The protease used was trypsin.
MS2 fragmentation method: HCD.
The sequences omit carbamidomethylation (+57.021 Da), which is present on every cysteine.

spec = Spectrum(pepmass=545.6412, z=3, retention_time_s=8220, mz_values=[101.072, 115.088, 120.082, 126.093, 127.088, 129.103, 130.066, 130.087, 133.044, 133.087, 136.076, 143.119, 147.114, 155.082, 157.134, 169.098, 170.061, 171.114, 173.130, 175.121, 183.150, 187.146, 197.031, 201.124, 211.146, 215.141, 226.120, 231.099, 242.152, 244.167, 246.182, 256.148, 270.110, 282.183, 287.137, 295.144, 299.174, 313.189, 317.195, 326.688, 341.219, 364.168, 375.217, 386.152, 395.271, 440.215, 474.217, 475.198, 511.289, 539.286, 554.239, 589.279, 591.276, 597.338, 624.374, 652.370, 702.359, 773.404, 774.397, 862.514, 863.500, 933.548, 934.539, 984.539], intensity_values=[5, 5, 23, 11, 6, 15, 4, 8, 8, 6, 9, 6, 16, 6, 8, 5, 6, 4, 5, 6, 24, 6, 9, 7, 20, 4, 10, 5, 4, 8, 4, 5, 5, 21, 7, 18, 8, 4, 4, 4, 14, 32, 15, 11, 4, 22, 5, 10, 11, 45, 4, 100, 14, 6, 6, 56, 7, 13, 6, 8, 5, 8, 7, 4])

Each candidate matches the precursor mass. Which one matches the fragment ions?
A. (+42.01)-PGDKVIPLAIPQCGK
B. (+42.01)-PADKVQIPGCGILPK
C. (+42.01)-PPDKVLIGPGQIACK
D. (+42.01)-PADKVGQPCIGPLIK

Chosen: A ((+42.01)-PGDKVIPLAIPQCGK). Series b and y, matched ions: 13 for A, 2 for B, 3 for C and 2 for D.

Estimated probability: 98%
Fragment annotation: {"101.072": "imm(Q)", "129.103": "y1-H2O", "130.087": "y1-NH3", "133.044": "imm(C(cam))", "147.114": "y1", "169.098": "a2", "183.150": "int IP-CO", "211.146": "int IP", "226.120": "int PQ", "282.183": "int PLA", "295.144": "y5(2+)", "326.688": "b6(2+)", "364.168": "y3", "375.217": "b7(2+)", "386.152": "int PQC", "395.271": "int IPLA", "440.215": "b4", "474.217": "y4-H2O", "475.198": "y4-NH3", "511.289": "a5", "539.286": "b5", "589.279": "y5", "624.374": "a6", "652.370": "b6", "702.359": "y6", "773.404": "y7", "862.514": "b8", "933.548": "b9"}